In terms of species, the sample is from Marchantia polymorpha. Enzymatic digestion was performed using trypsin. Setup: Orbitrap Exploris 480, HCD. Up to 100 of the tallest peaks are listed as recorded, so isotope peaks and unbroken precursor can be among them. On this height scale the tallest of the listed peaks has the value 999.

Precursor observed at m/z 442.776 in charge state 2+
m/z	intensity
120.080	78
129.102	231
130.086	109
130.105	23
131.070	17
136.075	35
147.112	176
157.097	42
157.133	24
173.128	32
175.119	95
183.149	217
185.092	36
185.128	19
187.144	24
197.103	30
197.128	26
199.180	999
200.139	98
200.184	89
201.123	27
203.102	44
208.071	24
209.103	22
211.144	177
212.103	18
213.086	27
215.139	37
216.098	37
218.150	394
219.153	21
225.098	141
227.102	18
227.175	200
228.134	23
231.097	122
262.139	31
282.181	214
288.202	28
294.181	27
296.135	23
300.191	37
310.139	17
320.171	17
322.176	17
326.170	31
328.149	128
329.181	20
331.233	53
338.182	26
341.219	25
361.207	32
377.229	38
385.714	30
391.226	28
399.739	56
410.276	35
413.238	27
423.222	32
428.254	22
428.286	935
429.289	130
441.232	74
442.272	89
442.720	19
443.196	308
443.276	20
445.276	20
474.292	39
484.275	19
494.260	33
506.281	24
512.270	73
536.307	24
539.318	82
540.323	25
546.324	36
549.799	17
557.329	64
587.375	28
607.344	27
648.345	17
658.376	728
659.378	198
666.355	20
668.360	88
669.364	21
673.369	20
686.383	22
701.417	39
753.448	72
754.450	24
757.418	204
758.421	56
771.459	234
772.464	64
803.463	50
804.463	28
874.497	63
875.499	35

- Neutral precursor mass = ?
  883.537 Da, i.e. (m/z − 1.00728) × 2.

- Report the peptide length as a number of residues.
  Residue count: 8.

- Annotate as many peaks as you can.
  y1 +K (147.11); y2 +A (218.15); y3 +I (331.23); y4 +P (428.29); y5 +E (557.33); y6 +T (658.38); y7 +L (771.46); b2 +LL (227.18); y1-18 (129.10); y1-17 (130.09); y2-18 (200.14); y2-17 (201.12); y4-18 (410.28); y5-18 (539.32); y7-18 (753.45); y7-18(2+) (377.23); b5-18 (536.31); a2 (199.18); int(IA-28) (157.13); int(PI-28) (183.15); int(IA) (185.13); int(LT-28) (187.14); int(LT-18) (197.13); int(TE-28) (203.10); int(PI) (211.14); int(TE-18) (213.09); int(LT) (215.14); int(EP) (227.10); int(TE) (231.10); int(PIA) (282.18); int(TEP-18) (310.14); int(TEP) (328.15); int(LTEP) (441.23); y1-18 iso1 (130.11); a2 iso1 (200.18); y2 iso1 (219.15); y4 iso1 (429.29); y5-18 iso1 (540.32); y6 iso1 (659.38); y7-18 iso1 (754.45); y7 iso1 (772.46)

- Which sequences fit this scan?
  LLTEPIAK
Estimated probability: 0.99

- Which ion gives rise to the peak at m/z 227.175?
  The ion b2 gives the peak at m/z 227.175; it corresponds to the first 2 residues (LL), charge 1+.

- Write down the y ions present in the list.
  y1, y2, y3, y4, y5, y6 and y7.

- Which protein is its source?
  non-specific serine/threonine protein kinase (AXG93_2587s1380, A0A176WSA1), residues 957 to 964.

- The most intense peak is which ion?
  m/z 199.180 is identified as a2, representing the first 2 residues (LL), charge 1+, minus CO.